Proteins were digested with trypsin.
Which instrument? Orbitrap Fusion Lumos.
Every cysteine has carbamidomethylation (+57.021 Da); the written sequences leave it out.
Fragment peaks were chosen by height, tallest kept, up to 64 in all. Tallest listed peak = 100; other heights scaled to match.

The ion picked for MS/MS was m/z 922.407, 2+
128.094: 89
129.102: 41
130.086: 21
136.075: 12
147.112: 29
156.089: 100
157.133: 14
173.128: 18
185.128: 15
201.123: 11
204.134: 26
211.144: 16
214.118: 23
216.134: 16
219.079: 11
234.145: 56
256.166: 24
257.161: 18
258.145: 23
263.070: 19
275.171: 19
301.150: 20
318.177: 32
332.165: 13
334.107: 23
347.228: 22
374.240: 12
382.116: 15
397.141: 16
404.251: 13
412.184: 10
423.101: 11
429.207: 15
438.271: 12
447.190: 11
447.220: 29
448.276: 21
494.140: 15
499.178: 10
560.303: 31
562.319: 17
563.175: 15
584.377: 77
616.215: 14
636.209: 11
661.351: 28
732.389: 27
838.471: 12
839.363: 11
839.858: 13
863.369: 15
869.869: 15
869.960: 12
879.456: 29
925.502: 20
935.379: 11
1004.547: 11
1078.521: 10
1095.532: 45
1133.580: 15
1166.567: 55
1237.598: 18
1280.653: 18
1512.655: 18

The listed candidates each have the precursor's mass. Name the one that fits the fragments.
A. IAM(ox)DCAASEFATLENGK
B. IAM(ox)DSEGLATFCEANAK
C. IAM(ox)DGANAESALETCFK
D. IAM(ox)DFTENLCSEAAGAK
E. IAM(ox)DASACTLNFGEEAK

Choice A (IAM(ox)DCAASEFATLENGK). The number of matched b and y ions is 15 for A, 6 for B, 5 for C, 6 for D and 5 for E.

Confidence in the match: probable, 90%
Peak labels:
y1: 147.112
y2: 204.134
y3: 318.177
y4: 447.220
y5: 560.303
y6: 661.351
y7: 732.389
y8: 879.456
y10: 1095.532
y11: 1166.567
y12: 1237.598
y14: 1512.655
b2: 185.128
b3: 332.165
b4: 447.190
y1-H2O: 129.102
y1-NH3: 130.086
y3-NH3: 301.150
y4-H2O: 429.207
a2: 157.133
int AM(ox)D: 334.107
int M(ox)DC: 423.101
int AM(ox)DC: 494.140
Further peaks fit a co-eluting peptide: GDDQM(ox)FEEYQPLVQK (2+, m/z 921.91): y2 275.171, y3 374.240, b5 563.175, y5 584.377, y9 1133.580, y10 1280.653